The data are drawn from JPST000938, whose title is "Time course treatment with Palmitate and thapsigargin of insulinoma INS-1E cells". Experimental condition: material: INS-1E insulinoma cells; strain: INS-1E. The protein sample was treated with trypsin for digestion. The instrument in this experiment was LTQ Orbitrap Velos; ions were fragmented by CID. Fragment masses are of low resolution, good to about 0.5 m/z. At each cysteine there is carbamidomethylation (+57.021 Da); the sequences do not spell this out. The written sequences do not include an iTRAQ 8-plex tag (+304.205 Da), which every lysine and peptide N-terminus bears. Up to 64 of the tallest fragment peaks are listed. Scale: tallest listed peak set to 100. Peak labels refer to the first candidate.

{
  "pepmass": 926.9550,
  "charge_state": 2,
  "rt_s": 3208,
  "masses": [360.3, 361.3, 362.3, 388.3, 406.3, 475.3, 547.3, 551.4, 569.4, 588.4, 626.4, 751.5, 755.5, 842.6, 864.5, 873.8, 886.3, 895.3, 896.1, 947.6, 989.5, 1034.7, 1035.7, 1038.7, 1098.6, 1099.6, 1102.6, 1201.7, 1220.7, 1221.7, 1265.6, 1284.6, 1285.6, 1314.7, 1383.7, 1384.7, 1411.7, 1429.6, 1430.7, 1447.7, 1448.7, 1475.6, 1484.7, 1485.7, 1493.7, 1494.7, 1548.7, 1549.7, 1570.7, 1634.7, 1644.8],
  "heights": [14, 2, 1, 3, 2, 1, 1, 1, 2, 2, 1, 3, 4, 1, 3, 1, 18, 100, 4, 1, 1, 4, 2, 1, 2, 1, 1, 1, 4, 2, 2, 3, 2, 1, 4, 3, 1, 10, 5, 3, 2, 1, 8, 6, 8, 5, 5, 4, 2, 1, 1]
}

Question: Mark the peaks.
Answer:
360.3 y(3)+
588.4 y(5)+
751.5 y(6)+
864.5 y(7)+
1098.6 y(9)+
1284.6 y(11)+
1447.7 y(12)+
569.4 b(2)+
755.5 b(4)+
1102.6 b(7)+
1493.7 b(10)+
1429.6 y(12)-H2O+
361.3 y(3)+ isotope
1099.6 y(9)+ isotope
1285.6 y(11)+ isotope
1448.7 y(12)+ isotope
1494.7 b(10)+ isotope

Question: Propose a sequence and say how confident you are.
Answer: TYGESM[+15.9949]LYLDGQR [almost certain]

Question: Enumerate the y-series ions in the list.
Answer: y3, y5, y6, y7, y9, y11 and y12.